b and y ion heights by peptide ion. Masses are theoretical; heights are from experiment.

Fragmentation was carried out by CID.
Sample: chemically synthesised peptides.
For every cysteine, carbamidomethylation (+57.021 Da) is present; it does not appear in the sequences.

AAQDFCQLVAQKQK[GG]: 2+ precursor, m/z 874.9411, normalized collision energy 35
261.156 6 y1
386.167 3 b4
389.214 10 y2
517.309 40 y3
533.235 5 b5
645.368 13 y4
682.361 10 y10++
693.266 5 b6
716.405 100 y5
739.875 5 y11++
744.867 4 b13++
803.904 7 y12++
815.473 34 y6
821.325 5 b7
839.422 3 y13++
928.557 15 y7
934.409 16 b8
1033.477 31 b9
1056.616 7 y8
1104.514 16 b10
1216.647 14 y9
1232.573 13 b11
1360.668 4 b12
1363.715 6 y10
1478.742 4 y11
1488.726 17 b13

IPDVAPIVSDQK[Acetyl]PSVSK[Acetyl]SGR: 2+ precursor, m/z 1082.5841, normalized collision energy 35
319.172 1 y3
326.171 1 b3
425.239 3 b4
489.278 5 y4
496.277 13 b5
576.310 17 y5
593.329 5 b6
675.378 3 y6
680.347 1 y12++
706.413 6 b7
729.881 4 y13++
786.423 2 y14++
794.933 1 b15++
805.482 12 b8
834.949 40 y15++
838.449 6 b16++
859.463 100 y8
870.468 15 y16++
892.514 4 b9
920.002 3 y17++
923.501 4 b17++
977.516 4 y18++
995.528 4 b19++
1007.541 25 b10
1026.042 16 y19++
1029.569 22 y9
1135.599 5 b11
1157.627 25 y10
1272.654 18 y11
1305.705 33 b12
1359.686 49 y12
1402.758 2 b13
1458.755 28 y13
1571.839 5 y14
1588.858 11 b15
1668.891 70 y15
1675.890 2 b16
1739.929 10 y16
1838.997 2 y17
1845.996 2 b17
1933.028 1 b18
1954.024 2 y18
1990.049 2 b19

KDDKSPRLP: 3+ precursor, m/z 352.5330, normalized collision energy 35
116.071 12 y1
229.155 5 y2
241.658 54 y4++
244.129 14 b2
285.174 56 y5++
287.645 14 b5++
336.172 2 b6++
359.156 9 b3
385.256 9 y3
406.735 49 y7++
464.248 72 y8++
470.764 23 b8++
482.309 100 y4
487.251 58 b4
569.341 21 y5

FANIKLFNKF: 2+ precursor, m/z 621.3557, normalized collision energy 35
219.113 14 b2
294.181 11 y2
333.156 30 b3
408.224 8 y3
446.240 19 b4
455.281 3 y7++
474.769 16 b8++
512.303 32 y8++
538.816 100 b9++
547.821 62 y9++
555.293 14 y4
574.335 4 b5
668.377 22 y5
687.419 16 b6
796.472 35 y6
834.487 22 b7
909.556 11 y7
948.530 49 b8
1023.599 12 y8
1076.625 28 b9
1094.636 1 y9

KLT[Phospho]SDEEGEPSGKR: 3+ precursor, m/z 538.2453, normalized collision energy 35
175.119 8 y1
224.137 2 y4++
242.186 17 b2
255.620 1 b4++
272.664 100 y5++
303.214 2 y2
337.185 2 y6++
360.235 11 y3
365.696 23 y7++
377.655 1 b6++
423.200 8 b3
430.217 18 y8++
442.176 3 b7++
447.267 28 y4
470.687 4 b8++
494.738 22 y9++
510.232 7 b4
544.320 99 y5
552.252 4 y10++
583.734 3 b10++
595.768 65 y11++
625.259 10 b5
673.363 3 y6
686.275 6 y12++
730.384 14 y7
742.817 11 y13++
754.302 13 b6
883.344 23 b7
940.366 21 b8
1069.409 20 b9

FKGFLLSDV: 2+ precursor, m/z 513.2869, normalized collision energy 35
233.113 20 y2
276.171 19 b2
320.145 39 y3
333.192 2 b3
353.718 2 b6++
397.234 2 b7++
433.229 31 y4
454.747 45 b8++
480.261 21 b4
546.313 21 y5
593.345 39 b5
693.382 2 y6
706.429 100 b6
750.403 22 y7
793.461 32 b7
878.498 4 y8
908.488 30 b8